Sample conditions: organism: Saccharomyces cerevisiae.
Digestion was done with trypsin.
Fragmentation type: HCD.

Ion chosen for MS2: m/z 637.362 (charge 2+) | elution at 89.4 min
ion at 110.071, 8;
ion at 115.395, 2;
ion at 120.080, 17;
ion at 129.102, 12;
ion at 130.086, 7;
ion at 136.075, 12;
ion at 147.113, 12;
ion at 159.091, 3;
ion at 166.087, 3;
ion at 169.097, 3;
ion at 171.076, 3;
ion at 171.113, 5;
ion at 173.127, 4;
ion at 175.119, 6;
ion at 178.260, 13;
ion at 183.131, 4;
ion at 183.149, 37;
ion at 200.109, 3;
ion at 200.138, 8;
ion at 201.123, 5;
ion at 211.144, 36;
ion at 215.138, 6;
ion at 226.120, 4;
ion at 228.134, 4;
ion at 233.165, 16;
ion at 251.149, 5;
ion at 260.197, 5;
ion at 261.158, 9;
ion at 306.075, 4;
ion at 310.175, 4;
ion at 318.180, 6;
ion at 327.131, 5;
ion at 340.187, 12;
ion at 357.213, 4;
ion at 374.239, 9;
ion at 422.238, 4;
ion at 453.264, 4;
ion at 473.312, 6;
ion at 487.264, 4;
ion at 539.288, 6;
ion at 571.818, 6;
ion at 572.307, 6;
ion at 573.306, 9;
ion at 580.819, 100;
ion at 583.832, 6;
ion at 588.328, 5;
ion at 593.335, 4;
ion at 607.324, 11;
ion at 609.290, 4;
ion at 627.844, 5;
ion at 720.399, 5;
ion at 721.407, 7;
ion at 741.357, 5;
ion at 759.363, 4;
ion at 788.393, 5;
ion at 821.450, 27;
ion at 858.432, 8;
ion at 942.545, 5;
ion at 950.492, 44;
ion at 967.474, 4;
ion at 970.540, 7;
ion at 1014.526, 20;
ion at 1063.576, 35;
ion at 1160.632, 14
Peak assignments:
ion	m/z
y1	147.113
y2	260.197
y3	374.239
y4	473.312
y7	821.450
y8	950.492
y9	1063.576
y10	1160.632
y10++	580.819
b2	211.144
b9	1014.526
y1-H2O	129.102
y1-NH3	130.086
y3-NH3	357.213
y10-H2O++	571.818
y10-NH3++	572.307
a2	183.149
internal NL-CO	200.138
internal NL	228.134
internal PLE	340.187
F immonium	120.080
Peptide call: IPLESNFVNLK (secure, 99%)
Modifications: none; Calculated monoisotopic mass: 1272.7078 Da; Matched intensity: 63%; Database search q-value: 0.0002; Observed mass: 1272.709 Da; Order taken from the database: S5-F7